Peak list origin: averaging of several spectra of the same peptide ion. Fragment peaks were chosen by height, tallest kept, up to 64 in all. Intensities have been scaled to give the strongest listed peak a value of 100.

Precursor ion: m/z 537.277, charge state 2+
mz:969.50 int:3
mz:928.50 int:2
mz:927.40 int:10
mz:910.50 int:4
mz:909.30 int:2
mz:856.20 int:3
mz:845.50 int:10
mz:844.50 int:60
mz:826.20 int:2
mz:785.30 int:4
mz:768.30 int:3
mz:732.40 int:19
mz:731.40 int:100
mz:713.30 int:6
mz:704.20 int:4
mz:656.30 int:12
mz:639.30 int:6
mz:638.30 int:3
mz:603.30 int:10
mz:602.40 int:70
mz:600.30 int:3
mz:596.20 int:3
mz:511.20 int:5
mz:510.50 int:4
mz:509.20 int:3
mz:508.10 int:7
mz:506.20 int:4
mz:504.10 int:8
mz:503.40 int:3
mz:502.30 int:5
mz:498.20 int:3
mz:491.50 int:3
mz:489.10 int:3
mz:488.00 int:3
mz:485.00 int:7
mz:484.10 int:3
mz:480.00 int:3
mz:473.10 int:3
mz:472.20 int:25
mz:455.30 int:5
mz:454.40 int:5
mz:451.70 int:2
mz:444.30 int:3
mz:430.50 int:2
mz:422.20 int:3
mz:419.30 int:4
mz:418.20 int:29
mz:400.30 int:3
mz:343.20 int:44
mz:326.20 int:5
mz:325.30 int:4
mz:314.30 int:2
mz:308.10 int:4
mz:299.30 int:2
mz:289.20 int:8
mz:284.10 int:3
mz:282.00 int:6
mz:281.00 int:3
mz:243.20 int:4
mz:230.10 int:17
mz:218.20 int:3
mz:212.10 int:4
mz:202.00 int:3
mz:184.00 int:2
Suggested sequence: NDLEAIEAAK
Est. probability: 0.99
Backbone bonds with an ion: 7 of 9; Protein's organism: Schizosaccharomyces pombe; Residues whose order the peaks leave open: N1-D2, A5-I6
Interpreted peaks: a2 at 202.00, b2-H2O at 212.10, y2 at 218.20, b2 at 230.10, y3 at 289.20, b3-NH3 at 326.20, b3 at 343.20, y4-H2O at 400.30, y4 at 418.20, y4 iso1 at 419.30, a4 at 444.30, b4 at 472.20, b4 iso1 at 473.10, y6 at 602.40, y6 iso1 at 603.30, b6-H2O at 638.30, b6-NH3 at 639.30, b6 at 656.30, y7-H2O at 713.30, y7 at 731.40, y7 iso1 at 732.40, b7-NH3 at 768.30, b7 at 785.30, y8 at 844.50, y8 iso1 at 845.50, b9-NH3 at 910.50, b9 at 927.40, b9 iso1 at 928.50

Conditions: In terms of species, the sample is from Schizosaccharomyces pombe. MS2 fragmentation method: CID. Fragment m/z values are accurate only to about 0.5.